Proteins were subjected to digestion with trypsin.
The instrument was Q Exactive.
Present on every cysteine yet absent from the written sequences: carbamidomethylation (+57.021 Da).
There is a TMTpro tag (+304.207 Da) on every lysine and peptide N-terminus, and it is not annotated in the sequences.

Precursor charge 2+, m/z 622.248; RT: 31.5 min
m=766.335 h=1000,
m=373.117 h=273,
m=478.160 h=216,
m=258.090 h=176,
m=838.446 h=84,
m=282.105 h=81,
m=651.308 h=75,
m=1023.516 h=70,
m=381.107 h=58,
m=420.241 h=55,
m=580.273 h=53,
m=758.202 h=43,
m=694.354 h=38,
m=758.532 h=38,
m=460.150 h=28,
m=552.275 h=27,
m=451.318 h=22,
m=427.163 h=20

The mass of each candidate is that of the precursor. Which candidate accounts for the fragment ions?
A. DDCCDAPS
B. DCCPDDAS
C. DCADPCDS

C fits best. Match counts for b and y ions: 1 for A, 2 for B and 6 for C.

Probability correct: 99%
Fragment annotation: 258.090 = internal-PC | 373.117 = internal-DPC | 381.107 = y3 | 420.241 = b1 | 460.150 = y4-H2O | 478.160 = y4 | 552.275 = a2 | 580.273 = b2 | 651.308 = b3 | 766.335 = b4